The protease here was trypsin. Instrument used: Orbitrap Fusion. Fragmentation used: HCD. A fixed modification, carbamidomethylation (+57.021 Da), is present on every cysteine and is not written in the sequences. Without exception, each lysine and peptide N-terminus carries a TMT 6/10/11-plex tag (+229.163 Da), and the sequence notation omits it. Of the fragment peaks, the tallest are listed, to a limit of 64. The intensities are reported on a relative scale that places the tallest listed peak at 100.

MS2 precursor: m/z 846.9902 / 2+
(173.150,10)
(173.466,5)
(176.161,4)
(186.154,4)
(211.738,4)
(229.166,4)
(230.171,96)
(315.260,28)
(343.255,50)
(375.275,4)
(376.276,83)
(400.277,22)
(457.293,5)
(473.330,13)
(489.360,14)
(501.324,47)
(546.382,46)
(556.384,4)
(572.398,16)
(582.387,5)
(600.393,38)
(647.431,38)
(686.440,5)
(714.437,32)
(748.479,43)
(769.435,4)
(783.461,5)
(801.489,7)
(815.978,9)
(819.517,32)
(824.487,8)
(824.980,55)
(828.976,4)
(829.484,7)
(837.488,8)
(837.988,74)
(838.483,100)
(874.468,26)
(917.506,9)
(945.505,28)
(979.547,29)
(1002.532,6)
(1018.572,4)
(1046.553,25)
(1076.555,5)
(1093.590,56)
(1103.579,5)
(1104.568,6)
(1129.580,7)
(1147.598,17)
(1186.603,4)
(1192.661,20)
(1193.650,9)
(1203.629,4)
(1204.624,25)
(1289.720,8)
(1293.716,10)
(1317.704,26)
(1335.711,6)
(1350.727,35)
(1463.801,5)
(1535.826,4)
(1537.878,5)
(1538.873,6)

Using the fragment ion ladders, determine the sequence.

Given a precursor m/z of 846.9902 and a charge of 2+, the neutral mass equals 1691.966 Da.

y-ion series, C-terminus onward, starting at 19.018 (water plus a proton):
y1 376.276: +357.258 = K(+229.16)
y2 489.360: +113.084 = L/I
y3 546.382: +57.022 = G
y4 647.431: +101.049 = T
y5 748.479: +101.048 = T
y6 819.517: +71.038 = A
y7 979.547: +160.030 = C(+57.02)
y8 1093.590: +114.043 = N
y9 1192.661: +99.071 = V
y10 1293.716: +101.055 = T
y11 1350.727: +57.011 = G
From the final y ion to the whole peptide (MH+): 342.25 = L/I with the terminal +229.16

Stepping through the b ions from the N-terminus, beginning from a proton (1.007):
b1 343.255: +342.248 = L/I with the terminal +229.16
b2 400.277: +57.022 = G
b3 501.324: +101.047 = T
b4 600.393: +99.069 = V
b5 714.437: +114.044 = N
b6 874.468: +160.031 = C(+57.02)
b7 945.505: +71.037 = A
b8 1046.553: +101.048 = T
b9 1147.598: +101.045 = T
b10 1204.624: +57.026 = G
b11 1317.704: +113.080 = L/I
Taking water and the last b ion from MH+ leaves 357.26 = K(+229.16)

LGTVNCATTGIK, calculated mass 1691.965 Da, is the peptide that was matched. Telling L from I takes more than these masses.

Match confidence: near certain, 99%
Fragment assignments: 838.48 p-NH3++, 230.17 whole tag, 376.28 y1, 837.99 p-H2O++, 1093.59 y8, 343.26 b1, 501.32 b3, 546.38 y3, 748.48 y5, 647.43 y4, 600.39 b4, 1350.73 y11, 819.52 y6, 714.44 b5, 979.55 y7, 945.51 b7, 315.26 a1, 874.47 b6, 1317.70 b11, 1046.55 b8, 1204.62 b10, 400.28 b2, 1192.66 y9, 1147.60 b9, 572.40 a4, 489.36 y2, 473.33 a3, 1293.72 y10, 917.51 a7, 1289.72 a11, 1129.58 b9-H2O, 582.39 b4-H2O, 1076.56 y8-NH3, 686.44 a5, 1186.60 b10-H2O